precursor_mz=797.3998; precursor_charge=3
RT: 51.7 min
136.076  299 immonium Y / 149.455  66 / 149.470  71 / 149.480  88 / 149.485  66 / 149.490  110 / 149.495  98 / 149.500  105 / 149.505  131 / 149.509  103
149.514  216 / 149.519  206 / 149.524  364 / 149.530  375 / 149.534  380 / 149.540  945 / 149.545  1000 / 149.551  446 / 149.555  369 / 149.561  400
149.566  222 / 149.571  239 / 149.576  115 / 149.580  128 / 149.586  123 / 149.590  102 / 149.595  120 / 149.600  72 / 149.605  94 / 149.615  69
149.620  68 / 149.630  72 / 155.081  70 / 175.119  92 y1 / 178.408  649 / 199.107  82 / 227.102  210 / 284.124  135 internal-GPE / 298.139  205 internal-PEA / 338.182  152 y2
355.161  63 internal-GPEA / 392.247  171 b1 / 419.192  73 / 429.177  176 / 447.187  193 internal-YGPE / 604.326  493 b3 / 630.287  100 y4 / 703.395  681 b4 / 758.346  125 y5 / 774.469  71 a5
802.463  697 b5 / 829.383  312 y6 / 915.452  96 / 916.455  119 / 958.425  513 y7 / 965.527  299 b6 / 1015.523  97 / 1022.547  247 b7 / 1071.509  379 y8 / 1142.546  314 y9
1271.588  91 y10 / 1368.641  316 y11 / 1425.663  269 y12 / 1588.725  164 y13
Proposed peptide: [TMTpro]-SPDVVYGPEAIEAQYEYR (very high, 99%)
Mods: a TMTpro tag on the N-terminus; Chemical formula: C102[13C]7H161N23[15N]2O35; Theoretical neutral mass: 2389.1762 Da; Precursor mass error: +0.6 ppm; Share of listed intensity explained: 43%; Backbone bonds with an ion: 15 of 17; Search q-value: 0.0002; Neutral mass: 2389.178 Da; Termini: one end was not made by the enzyme; Order not fixed by the main ion series: P2-D3, Y15-E16

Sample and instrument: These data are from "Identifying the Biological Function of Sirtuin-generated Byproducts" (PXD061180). This one is from Homo sapiens. Sample details: strain: HCT116; material: cell lysate; extract: soluble fraction after 48-58 °C heat gradient; multiplexed treatments: water control, O-acetyl-ADP-ribose, ADP-ribose, nicotinamide, NAD, AMP (1 mM each). The protease here was trypsin. For these measurements the instrument was Orbitrap Fusion Lumos and fragmentation was done by HCD.